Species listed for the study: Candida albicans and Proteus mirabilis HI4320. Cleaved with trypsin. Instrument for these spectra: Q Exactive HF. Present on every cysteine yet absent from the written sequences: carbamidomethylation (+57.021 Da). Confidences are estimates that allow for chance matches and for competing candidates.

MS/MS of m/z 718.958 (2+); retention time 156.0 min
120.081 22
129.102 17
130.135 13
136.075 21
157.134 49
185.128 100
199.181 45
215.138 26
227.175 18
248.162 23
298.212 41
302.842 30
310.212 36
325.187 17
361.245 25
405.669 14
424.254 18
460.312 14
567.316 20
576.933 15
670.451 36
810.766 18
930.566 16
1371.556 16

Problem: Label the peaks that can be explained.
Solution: 129.102 -> y1-H2O, 157.134 -> a2, 185.128 -> b2, 199.181 -> internal LI-CO, 215.138 -> internal IT, 227.175 -> internal LI, 248.162 -> y2, 298.212 -> b3, 310.212 -> internal PLV, 325.187 -> internal INP, 361.245 -> y3, 424.254 -> internal NPLV, 460.312 -> y4, 670.451 -> y6

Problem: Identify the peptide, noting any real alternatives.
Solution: LALIEINPLVITK
Match confidence: 99%
Also possible: n/a